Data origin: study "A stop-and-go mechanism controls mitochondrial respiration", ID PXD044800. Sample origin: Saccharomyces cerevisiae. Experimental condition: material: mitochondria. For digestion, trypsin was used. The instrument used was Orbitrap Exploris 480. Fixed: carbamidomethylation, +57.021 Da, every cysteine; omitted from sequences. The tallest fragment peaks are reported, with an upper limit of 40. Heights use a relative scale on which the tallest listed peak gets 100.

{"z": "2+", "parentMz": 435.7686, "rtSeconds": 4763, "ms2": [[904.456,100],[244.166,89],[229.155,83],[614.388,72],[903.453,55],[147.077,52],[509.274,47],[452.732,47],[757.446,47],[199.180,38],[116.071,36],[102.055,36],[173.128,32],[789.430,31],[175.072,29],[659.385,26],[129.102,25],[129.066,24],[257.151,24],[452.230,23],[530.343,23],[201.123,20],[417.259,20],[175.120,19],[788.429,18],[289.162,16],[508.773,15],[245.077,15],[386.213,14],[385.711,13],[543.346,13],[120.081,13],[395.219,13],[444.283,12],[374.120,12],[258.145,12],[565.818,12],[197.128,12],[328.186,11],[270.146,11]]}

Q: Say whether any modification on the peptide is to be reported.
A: Yes. The peptide carries the following: methylation on E2.

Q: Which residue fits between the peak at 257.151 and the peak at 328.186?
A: Delta = 71.035; match: alanine (A) (residue mass 71.037).

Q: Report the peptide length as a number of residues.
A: It has 8 residues.

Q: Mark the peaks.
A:
| m/z | ion |
|---|---|
| 129.102 | y1-H2O |
| 229.155 | a2 |
| 244.166 | y2 |
| 257.151 | b2 |
| 258.145 | internal AVS |
| 328.186 | b3 |
| 444.283 | y4 |
| 543.346 | y5 |
| 614.388 | y6 |
| 757.446 | y7 |

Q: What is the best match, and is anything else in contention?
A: IE[Methyl]AVSLPK
How sure: good, 90%

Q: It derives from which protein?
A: Cytochrome c oxidase subunit 2 (COX2, P00410), residues 236 to 243.

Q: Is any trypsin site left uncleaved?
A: None.

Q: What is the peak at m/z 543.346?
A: Identity of m/z 543.346: y5 - the last 5 residues (VSLPK), charge 1+.

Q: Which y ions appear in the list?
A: y2, y4, y5, y6 and y7.